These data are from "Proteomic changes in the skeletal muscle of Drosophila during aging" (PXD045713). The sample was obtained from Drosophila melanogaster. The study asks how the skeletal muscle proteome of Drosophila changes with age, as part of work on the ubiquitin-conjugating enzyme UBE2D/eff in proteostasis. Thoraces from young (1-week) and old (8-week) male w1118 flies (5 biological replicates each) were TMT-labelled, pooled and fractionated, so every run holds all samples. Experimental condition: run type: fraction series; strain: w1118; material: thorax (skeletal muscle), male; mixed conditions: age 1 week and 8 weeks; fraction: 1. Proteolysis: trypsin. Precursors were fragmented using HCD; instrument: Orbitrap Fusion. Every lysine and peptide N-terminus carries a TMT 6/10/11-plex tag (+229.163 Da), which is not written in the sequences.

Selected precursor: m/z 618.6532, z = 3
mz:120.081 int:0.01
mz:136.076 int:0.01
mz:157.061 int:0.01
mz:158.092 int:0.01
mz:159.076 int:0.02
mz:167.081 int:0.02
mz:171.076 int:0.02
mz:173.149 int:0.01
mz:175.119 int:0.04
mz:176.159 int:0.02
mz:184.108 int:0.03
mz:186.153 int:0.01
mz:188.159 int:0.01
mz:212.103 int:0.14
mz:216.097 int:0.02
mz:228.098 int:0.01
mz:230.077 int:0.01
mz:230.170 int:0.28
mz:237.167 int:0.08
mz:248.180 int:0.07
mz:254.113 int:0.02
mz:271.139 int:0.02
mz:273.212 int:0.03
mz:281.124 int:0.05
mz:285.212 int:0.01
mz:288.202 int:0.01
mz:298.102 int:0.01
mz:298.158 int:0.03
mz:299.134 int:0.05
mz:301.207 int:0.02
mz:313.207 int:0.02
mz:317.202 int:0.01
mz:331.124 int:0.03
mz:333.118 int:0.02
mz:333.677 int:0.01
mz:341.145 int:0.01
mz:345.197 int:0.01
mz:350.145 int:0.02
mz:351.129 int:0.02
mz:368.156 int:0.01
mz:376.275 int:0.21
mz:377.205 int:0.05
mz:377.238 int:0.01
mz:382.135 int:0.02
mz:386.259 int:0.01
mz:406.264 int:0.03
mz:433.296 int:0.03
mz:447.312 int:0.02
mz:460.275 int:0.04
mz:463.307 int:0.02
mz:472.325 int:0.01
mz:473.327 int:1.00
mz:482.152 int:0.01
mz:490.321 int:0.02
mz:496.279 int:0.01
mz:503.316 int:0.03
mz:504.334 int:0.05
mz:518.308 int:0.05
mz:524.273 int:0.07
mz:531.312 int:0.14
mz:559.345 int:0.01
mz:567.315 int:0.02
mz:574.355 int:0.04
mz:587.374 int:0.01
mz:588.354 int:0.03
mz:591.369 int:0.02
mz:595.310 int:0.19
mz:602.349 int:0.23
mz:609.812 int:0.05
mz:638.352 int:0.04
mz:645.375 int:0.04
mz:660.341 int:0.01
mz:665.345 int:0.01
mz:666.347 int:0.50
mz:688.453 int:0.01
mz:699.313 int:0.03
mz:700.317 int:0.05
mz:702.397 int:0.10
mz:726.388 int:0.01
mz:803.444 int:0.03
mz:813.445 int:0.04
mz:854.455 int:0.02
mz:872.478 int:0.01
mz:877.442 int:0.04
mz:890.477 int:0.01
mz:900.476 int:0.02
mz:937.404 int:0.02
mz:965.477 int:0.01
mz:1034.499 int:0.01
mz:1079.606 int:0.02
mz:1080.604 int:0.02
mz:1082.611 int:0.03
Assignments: 376.275 (y1), 473.327 (y2), 237.167 (y2++), 588.354 (y3), 645.375 (y4), 702.397 (y5), 803.444 (y6), 890.477 (y7), 377.205 (b1), 524.273 (b2), 595.310 (b3), 666.347 (b4), 877.442 (b6), 460.275 (b2-CH4SO), 531.312 (b3-CH4SO), 602.349 (b4-CH4SO), 813.445 (b6-CH4SO), 900.476 (b7-CH4SO), 496.279 (a2), 567.315 (a3), 638.352 (a4), 159.076 (int(TG)), 184.108 (int(PN-CO)), 212.103 (int(PN)), 216.097 (int(TGG)), 230.077 (int(GGD)), 281.124 (int(PNS-H2O)), 299.134 (int(PNS)), 331.124 (int(TGGD)), 120.081 (imm F), 230.170 (intact tag)
Likeliest peptide: M[+15.9949]FAAPNSSTGGDPK
Confidence in the match: 99%
Mods: oxidation on M1 | Precursor error: -0.9 ppm | Explained intensity: 74% | Backbone bonds with an ion: 12 of 13 | Protein's organism: Drosophila melanogaster | Observed mass: 1852.938 Da